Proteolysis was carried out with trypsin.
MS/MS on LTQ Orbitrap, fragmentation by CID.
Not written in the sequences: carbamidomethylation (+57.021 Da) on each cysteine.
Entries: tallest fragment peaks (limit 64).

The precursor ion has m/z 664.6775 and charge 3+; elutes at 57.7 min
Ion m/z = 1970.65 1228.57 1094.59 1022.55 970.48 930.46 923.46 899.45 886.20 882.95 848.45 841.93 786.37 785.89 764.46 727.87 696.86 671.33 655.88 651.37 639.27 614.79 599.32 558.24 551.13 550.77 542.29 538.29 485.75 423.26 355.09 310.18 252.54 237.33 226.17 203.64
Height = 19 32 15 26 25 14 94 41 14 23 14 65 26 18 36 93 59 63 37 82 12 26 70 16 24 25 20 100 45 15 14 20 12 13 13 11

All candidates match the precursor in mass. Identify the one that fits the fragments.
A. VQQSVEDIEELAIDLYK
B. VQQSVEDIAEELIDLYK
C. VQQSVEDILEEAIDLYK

It is B, VQQSVEDIAEELIDLYK.

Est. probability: 99%
Fragment matches:
310.18 y2
423.26 y3
538.29 y4
651.37 y5
764.46 y6
1022.55 y8
882.95 y15++
542.29 b5
671.33 b6
786.37 b7
899.45 b8
970.48 b9
1228.57 b11